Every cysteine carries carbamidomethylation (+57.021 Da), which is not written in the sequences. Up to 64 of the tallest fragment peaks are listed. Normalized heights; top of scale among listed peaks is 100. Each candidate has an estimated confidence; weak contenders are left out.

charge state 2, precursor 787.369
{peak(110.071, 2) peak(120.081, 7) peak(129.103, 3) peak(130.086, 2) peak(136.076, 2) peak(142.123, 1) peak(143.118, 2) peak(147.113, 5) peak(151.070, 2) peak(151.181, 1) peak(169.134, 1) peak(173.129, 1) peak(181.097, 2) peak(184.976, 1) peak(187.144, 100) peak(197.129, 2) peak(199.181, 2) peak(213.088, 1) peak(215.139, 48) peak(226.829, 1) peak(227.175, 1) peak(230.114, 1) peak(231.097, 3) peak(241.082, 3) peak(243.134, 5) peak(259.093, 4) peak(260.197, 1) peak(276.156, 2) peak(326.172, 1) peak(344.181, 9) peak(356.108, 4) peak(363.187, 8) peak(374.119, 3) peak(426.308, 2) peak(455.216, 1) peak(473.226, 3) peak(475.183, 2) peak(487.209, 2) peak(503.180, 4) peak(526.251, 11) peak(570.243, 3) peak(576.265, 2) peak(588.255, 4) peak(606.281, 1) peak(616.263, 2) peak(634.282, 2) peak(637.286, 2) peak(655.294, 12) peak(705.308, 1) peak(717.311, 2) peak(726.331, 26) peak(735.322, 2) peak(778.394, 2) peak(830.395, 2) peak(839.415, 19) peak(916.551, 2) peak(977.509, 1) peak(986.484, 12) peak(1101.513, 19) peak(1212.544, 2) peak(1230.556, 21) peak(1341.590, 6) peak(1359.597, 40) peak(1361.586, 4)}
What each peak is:
imm. F	120.081
y1-H2O	129.103
y1-NH3	130.086
imm. Y	136.076
y1	147.113
a2	187.144
b2-H2O	197.129
b2	215.139
internal EE-CO	231.097
internal EE-H2O	241.082
internal LE	243.134
internal EE	259.093
y2	276.156
b3-H2O	326.172
b3	344.181
internal EED-H2O	356.108
y3	363.187
internal EED	374.119
b4-H2O	455.216
b4	473.226
y4	526.251
b5-H2O	570.243
b5	588.255
y5-H2O	637.286
y5	655.294
b6-H2O	717.311
y6	726.331
b6	735.322
b7-H2O	830.395
y7	839.415
y8	986.484
y9	1101.513
y10-H2O	1212.544
y10	1230.556
y11-H2O	1341.590
y11	1359.597
Best candidate: TLEEDFLAEYSEK, probability 99%
Theoretical neutral mass: 1572.7195 Da
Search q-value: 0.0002
Protein: Vgln-1 (WBGene00273756, A0A2A6B6I8)
Protein positions: 1152-1164
Organism: Pristionchus pacificus
Neutral mass: 1572.723 Da
Order taken from the database: T1-L2

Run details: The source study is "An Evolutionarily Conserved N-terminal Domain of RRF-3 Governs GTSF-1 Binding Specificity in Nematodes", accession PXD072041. Organisms in this study: Caenorhabditis briggsae and Pristionchus pacificus. Recorded for this sample: material: whole animals (gravid adults); genotype: wild type; treatment: IgG control (rabbit IgG); time: adult; extract: immunoprecipitation. Enzymatic digestion was performed using trypsin. Fragmentation by HCD; spectra measured on Q Exactive Plus.